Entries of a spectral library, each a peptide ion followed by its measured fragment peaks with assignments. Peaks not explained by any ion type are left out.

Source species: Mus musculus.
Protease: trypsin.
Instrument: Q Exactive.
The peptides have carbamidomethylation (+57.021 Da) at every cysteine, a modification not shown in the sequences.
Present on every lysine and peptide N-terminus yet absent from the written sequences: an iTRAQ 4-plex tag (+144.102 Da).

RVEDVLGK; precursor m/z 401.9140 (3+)
102.055 31 immonium E
145.109 293 whole tag
151.109 47 b1^2
265.164 367 b3^2
291.215 477 y1
322.678 960 b4^2
348.236 999 y2
383.253 73 b2-NH3
461.321 239 y3
501.326 47 a3
512.296 70 b3-NH3
529.322 118 b3
560.390 30 y4
627.323 134 b4-NH3
644.349 615 b4
658.389 220 y5-NH3
743.418 44 b5
Estimated probability: 0.99